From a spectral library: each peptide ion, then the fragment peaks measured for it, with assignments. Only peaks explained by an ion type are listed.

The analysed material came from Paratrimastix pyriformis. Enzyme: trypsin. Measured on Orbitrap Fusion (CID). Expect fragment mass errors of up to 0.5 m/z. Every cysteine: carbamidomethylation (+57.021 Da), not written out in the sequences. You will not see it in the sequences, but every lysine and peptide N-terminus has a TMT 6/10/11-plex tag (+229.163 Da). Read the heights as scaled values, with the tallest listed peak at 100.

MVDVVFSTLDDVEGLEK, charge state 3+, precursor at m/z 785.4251
1) ion 376.32: 41 (y1)
2) ion 377.33: 8 (y1 isotope)
3) ion 460.26: 3 (b2)
4) ion 487.27: 8 (y2-H2O)
5) ion 505.31: 77 (y2)
6) ion 506.33: 19 (y2 isotope)
7) ion 546.00: 13 (b8-H2O++)
8) ion 602.63: 38 (b9-H2O++)
9) ion 611.51: 19 (b9++)
10) ion 618.42: 16 (y3)
11) ion 619.40: 4 (y3 isotope)
12) ion 674.28: 15 (y10++ or b4)
13) ion 675.37: 68 (y4)
14) ion 676.38: 16 (y4 isotope)
15) ion 726.67: 22 (b11++)
16) ion 773.48: 38 (b5)
17) ion 774.51: 18 (b5 isotope)
18) ion 776.01: 14 (b12++)
19) ion 804.51: 39 (y5)
20) ion 805.70: 15 (y5 isotope)
21) ion 840.85: 31 (y13++ or b13++)
22) ion 869.36: 71 (b14++)
23) ion 903.61: 4 (y6)
24) ion 920.51: 28 (b6)
25) ion 921.69: 20 (b6 isotope)
26) ion 925.92: 100 (b15++)
27) ion 1007.59: 11 (b7)
28) ion 1008.65: 7 (b7 isotope)
29) ion 1018.63: 4 (y7)
30) ion 1090.67: 3 (b8-H2O)
31) ion 1108.75: 5 (b8)
32) ion 1109.78: 3 (b8 isotope)
33) ion 1133.61: 7 (y8)
34) ion 1221.71: 7 (b9)
35) ion 1222.78: 5 (b9 isotope)
36) ion 1451.85: 4 (b11)
37) ion 1550.89: 3 (b12)
Estimated confidence: 99%